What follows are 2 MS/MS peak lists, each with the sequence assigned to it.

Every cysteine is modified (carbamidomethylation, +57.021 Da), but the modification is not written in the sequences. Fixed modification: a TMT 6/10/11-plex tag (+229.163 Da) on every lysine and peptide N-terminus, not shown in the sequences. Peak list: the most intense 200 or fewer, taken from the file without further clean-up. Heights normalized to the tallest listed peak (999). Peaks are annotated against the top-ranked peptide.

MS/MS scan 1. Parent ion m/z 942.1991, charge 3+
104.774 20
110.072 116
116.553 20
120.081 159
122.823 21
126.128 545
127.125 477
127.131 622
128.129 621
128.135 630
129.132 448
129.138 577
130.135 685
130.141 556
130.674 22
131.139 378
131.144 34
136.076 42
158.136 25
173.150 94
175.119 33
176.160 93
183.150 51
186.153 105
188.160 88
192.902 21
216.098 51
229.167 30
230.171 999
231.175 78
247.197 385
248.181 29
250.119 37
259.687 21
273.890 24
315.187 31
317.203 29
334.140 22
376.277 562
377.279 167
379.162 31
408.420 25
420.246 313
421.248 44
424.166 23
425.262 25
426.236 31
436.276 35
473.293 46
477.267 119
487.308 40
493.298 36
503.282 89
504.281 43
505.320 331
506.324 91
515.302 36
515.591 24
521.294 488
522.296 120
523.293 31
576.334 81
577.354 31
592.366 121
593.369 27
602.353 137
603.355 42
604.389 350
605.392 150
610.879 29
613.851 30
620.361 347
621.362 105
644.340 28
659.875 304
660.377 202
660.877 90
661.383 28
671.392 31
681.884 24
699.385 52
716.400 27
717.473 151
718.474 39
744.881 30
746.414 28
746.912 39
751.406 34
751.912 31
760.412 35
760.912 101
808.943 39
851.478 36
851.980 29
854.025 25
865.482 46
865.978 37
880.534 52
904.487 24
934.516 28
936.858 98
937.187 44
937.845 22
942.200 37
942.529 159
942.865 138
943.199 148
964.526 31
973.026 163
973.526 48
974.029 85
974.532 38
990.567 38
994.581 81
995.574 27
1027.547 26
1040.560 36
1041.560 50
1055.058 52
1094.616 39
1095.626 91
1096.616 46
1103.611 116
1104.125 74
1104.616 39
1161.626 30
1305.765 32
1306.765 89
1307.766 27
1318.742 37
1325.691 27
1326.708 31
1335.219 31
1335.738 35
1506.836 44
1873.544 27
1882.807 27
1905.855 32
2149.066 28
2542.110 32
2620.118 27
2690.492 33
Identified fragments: 376.277 y1 +K, 505.320 y2 +E, 604.389 y3 +V, 717.473 y4 +I, 880.534 y5 +Y, 994.581 y6 +N, 1095.626 y7 +T, 1305.765 y9 +PI, 1506.836 y12 +GGS, 420.246 b1 +W[Trp->Kynurenin], 521.294 b2 +T, 620.361 b3 +V, 1318.742 b7, 659.875 b7^2+, 760.412 b10^2+ +GGS, 808.943 b11^2+ +P, 865.482 b12^2+ +I, 973.026 b14^2+ +TN, 487.308 y2-H2O, 716.400 y11-H2O^2+, 503.282 b2-H2O, 751.406 b10-H2O^2+, 493.298 a2, 592.366 a3, 942.200 precursor^3+, 216.098 int(TN), 379.162 int(TNY), 426.236 int(PITN), 473.293 int(KD), 699.385 int(PEKD), 136.076 imm. Y, 230.171 whole tag, 126.128 reporter, 127.125 reporter, 127.131 reporter, 128.129 reporter, 128.135 reporter, 129.132 reporter, 129.138 reporter, 130.135 reporter, 130.141 reporter, 131.139 reporter, 131.144 reporter, 231.175 whole tag M+1, 377.279 y1 M+1, 421.248 b1 M+1, 504.281 b2-H2O M+1, 506.324 y2 M+1, 522.296 b2 M+1, 593.369 a3 M+1, 605.392 y3 M+1, 621.362 b3 M+1, 660.377 b7^2+ M+1, 660.877 b7^2+ M+2, 661.383 b7^2+ M+3, 718.474 y4 M+1, 751.912 b10-H2O^2+ M+1, 865.978 b12^2+ M+1, 973.526 b14^2+ M+1, 974.029 b14^2+ M+2, 974.532 b14^2+ M+3
Candidates, best first:
1. W[Trp->Kynurenin]TVPEKDGGSPITNYIVEK [90%]
Mods: oxidation to kynurenine on W1; Formula: C120[13C]12H209N26[15N]3O38; Theoretical neutral mass: 2823.5627 Da; Protein match: Titin (Ttn, A2ASS6)

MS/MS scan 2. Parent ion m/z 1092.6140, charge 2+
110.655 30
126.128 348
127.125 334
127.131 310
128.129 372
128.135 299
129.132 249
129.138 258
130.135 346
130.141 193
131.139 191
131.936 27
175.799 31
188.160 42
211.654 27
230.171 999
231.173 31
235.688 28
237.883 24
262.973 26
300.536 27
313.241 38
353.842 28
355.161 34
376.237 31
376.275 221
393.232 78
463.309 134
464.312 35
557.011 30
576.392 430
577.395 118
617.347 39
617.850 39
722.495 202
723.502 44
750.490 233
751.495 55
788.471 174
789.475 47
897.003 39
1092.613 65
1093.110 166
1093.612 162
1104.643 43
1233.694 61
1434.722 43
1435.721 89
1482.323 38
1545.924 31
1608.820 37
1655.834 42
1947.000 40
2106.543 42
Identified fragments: 376.275 y1 +K, 463.309 y2 +S, 576.392 y3 +L, 788.471 y5 +PD, 1434.722 y10, 393.232 b1 +Y, 750.490 b2 +K, 1104.643 b5 +PQE, 1233.694 b6 +E, 617.347 b6^2+, 1608.820 b9 +YPD, 722.495 a2, 1092.613 precursor^2+, 355.161 int(PQE), 230.171 whole tag, 126.128 reporter, 127.125 reporter, 127.131 reporter, 128.129 reporter, 128.135 reporter, 129.132 reporter, 129.138 reporter, 130.135 reporter, 130.141 reporter, 131.139 reporter, 231.173 whole tag M+1, 464.312 y2 M+1, 577.395 y3 M+1, 617.850 b6^2+ M+1, 723.502 a2 M+1, 751.495 b2 M+1, 789.475 y5 M+1, 1093.110 precursor^2+ M+1, 1093.612 precursor^2+ M+2
Candidates, best first:
1. YKPQEEYPDLSK [99%]
Mods: only the fixed ones; Formula: C92[13C]12H161N18[15N]3O29; Theoretical neutral mass: 2183.2083 Da; Protein match: Creatine kinase M-type (Ckm, P07310); Termini: one end was not made by the enzyme

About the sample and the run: The sample was prepared from Mus musculus. Conditions of this sample: strain: C57BL/6 background; material: tibialis anterior muscle; health: mixed: healthy and Duchenne muscular dystrophy models; time: 80 weeks of age; multiplexed genotypes: wild type, mdx, mdx52 (3 mice each); fraction: IEF fraction 62. Cleaved with trypsin. Spectra were acquired by HCD fragmentation; the instrument was Q Exactive.